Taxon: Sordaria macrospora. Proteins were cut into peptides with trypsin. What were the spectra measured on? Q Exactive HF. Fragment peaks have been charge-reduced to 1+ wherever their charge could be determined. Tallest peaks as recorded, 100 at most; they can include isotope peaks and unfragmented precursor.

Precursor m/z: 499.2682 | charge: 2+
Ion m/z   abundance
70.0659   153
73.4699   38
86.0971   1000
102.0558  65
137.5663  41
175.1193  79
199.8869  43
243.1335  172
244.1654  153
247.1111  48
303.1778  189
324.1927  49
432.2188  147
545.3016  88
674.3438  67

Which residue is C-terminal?
Arginine, R.

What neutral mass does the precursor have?
From (m/z − 1.00728) × 2 we get 996.522 Da.

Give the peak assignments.
mz,ion
175.12,y1 +R
303.18,y2 +Q
432.22,y3 +E
545.30,y4 +I
674.34,y5 +E
324.19,b3 +[Gln->pyro-Glu]-QVL
243.13,int(LE)
86.10,imm. L/I
102.06,imm. E

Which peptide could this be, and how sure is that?
#1 [Gln->pyro-Glu]-QVLEIEQR | confident

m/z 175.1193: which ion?
m/z 175.1193 corresponds to y1, i.e. the last residue (R), charge 1+.

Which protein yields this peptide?
Hyaluronan/mRNA-binding protein domain-containing protein (SMACR_05296, A0A8S8ZNC7), residues 246 to 253.

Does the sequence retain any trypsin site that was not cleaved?
It has none.

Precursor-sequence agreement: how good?
The m/z calculates to 499.2693, so the error is -2.2 ppm.